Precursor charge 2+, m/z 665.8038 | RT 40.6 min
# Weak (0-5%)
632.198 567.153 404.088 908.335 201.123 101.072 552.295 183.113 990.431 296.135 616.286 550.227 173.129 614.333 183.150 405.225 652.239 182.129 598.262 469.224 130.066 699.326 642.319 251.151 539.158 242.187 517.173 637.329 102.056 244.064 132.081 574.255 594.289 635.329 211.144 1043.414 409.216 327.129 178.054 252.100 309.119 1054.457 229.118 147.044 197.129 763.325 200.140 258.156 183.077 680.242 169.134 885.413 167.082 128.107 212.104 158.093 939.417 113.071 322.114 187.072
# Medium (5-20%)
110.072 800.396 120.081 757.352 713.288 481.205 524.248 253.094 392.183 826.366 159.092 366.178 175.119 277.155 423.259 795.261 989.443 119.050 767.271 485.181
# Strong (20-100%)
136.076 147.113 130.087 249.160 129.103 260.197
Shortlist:
1. YLDLHDC(+47.98)YLK - probable
Chemical formula: C59H87N13O20S
Calculated mass: 1329.5911 Da
Precursor mass error: +1.5 ppm
Explained intensity: 67%
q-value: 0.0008
Species: Homo sapiens
Stretches of unproven order: Y1-L2, L4-H5
What each peak is: 147.113 [y1+], 260.197 [y2+], 423.259 [y3+], 574.255 [y4+], 939.417 [y7+], 1054.457 [y8+], 277.155 [b2+], 392.183 [b3+], 642.319 [b5+], 757.352 [b6+], 129.103 [y1-H2O+], 130.087 [y1-NH3+], 242.187 [y2-H2O+], 249.160 [a2+], 614.333 [a5+], 201.123 [int LD-CO], 229.118 [int LD], 251.151 [int LH], 253.094 [int HD], 366.178 [int DLH], 404.088 [int HDC(+47.98)], 481.205 [int DLHD], 517.173 [int LHDC(+47.98)], 567.153 [int HDC(+47.98)Y], 110.072 [immonium H], 136.076 [immonium Y]

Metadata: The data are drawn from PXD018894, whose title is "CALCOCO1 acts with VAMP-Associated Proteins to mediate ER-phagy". This one is from Homo sapiens. Protein cleavage by trypsin. Measured on Q Exactive (HCD).